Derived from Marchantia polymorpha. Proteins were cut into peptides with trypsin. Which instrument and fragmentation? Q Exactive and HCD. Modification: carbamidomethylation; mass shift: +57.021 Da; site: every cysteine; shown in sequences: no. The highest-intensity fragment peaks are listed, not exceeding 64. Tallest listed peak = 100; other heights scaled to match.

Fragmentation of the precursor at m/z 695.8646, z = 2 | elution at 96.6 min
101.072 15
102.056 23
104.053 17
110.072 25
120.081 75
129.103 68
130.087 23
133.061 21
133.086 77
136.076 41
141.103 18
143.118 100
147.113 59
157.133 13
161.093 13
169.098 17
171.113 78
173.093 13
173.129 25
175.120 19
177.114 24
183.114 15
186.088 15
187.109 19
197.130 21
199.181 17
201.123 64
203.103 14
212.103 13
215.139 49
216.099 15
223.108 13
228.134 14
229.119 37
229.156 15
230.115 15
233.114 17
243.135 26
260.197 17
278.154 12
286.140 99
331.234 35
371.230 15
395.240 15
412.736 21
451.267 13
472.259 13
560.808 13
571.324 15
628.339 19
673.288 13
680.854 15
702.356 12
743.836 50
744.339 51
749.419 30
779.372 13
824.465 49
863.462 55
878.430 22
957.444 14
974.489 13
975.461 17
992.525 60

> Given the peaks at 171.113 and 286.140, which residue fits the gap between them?
The peaks are 115.027 apart, matching aspartate (D) with residue mass 115.027.

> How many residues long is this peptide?
Its length is 13 residues.

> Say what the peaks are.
{"y1": 147.113, "y2": 260.197, "y3": 331.234, "y7": 749.419, "y8": 863.462, "b2": 171.113, "b3": 286.140, "y1-H2O": 129.103, "y1-NH3": 130.087, "y9-H2O": 974.489, "a2": 143.118, "imm. E": 102.056, "imm. F": 120.081}

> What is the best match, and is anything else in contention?
GLDLENGDFVAIK - 0.99

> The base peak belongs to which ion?
The peak at m/z 143.118 belongs to a2, i.e. the first 2 residues (GL), charge 1+, minus CO.